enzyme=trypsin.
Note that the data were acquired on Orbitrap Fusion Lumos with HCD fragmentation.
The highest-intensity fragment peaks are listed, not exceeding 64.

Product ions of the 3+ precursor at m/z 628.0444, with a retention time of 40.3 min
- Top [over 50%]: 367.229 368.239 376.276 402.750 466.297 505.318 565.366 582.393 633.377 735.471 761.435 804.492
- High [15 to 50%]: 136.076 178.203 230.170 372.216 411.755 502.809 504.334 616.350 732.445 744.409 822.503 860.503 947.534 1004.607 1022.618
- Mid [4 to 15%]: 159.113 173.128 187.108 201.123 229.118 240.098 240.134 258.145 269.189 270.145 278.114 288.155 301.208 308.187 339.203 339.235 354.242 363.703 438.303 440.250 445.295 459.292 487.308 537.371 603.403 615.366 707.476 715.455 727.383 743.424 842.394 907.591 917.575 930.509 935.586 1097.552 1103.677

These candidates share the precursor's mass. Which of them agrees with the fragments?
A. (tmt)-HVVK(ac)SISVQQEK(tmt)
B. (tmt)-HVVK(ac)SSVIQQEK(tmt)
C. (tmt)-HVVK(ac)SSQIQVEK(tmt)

A, that is, (tmt)-HVVK(ac)SISVQQEK(tmt).

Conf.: 90%
Annotation: 565.366 is b3 | 376.276 is y1 | 466.297 is b2 | 505.318 is y2 | 633.377 is y3 | 402.750 is b5-18^2 | 735.471 is b4 | 761.435 is y4 | 368.239 is b4^2 | 367.229 is b1 | 804.492 is b5-18 | 230.170 is whole tag | 822.503 is b5 | 744.409 is y4-17 | 947.534 is y6 | 411.755 is b5^2 | 1004.607 is b7-18 | 502.809 is b7-18^2 | 616.350 is y3-17 | 860.503 is y5 | 1022.618 is b7 | 372.216 is y4-18^2 | 487.308 is y2-18 | 935.586 is b6 | 159.113 is internal SV-28 | 743.424 is y4-18 | 917.575 is b6-18 | 930.509 is y6-17 | 201.123 is internal SI | 438.303 is a2 | 270.145 is internal SIS-18 | 173.128 is internal SI-28 | 258.145 is internal K(ac)S | 459.292 is b6-18^2 | 907.591 is a6 | 537.371 is a3 | 615.366 is y3-18 | 707.476 is a4 | 240.134 is internal K(ac)S-18 | 1103.677 is b8-18 | 339.235 is a1 | 308.187 is y3-18^2 | 288.155 is internal SIS | 187.108 is internal SV